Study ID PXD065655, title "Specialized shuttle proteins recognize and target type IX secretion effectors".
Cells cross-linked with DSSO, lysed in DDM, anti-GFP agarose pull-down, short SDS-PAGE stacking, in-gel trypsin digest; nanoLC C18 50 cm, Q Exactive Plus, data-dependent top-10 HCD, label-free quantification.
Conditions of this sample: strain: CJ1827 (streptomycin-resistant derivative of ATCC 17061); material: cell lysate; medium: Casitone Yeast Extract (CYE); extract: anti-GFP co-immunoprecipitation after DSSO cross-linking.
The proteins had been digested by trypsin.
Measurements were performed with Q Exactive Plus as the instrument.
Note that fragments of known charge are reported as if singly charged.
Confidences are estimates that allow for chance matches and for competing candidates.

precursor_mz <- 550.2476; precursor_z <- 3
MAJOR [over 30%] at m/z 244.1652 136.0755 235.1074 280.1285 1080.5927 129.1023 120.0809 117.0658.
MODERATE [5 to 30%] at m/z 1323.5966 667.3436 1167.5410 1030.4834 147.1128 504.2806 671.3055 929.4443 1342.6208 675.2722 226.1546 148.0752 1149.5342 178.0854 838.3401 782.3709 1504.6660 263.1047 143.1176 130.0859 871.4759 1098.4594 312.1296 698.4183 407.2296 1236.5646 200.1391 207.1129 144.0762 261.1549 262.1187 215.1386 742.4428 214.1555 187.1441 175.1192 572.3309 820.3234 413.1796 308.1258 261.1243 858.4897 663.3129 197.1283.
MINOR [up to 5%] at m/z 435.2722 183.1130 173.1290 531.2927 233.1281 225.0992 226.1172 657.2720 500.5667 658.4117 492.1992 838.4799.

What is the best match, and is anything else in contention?
- [+57.0215]-SYSSHTFDYPYPK (prob. 85%)

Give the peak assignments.
y1: 147.1128
y2: 244.1652
y3: 407.2296
y4: 504.2806
y5: 667.3436
y6: 782.3709
y7: 929.4443
y8: 1030.4834
y9: 1167.5410
y11 2+: 671.3055
y12: 1504.6660
b2: 308.1258
y1-H2O: 129.1023
y1-NH3: 130.0859
y2-H2O: 226.1546
y9-H2O: 1149.5342
y10-H2O: 1236.5646
y11-H2O: 1323.5966
a1: 117.0658
a2: 280.1285
internal-SH: 225.0992
internal-YP-CO: 233.1281
internal-FD-CO: 235.1074
internal-YP: 261.1243
internal-FD: 263.1047
internal-SSH: 312.1296
internal-SSHT: 413.1796
immonium F: 120.0809
immonium Y: 136.0755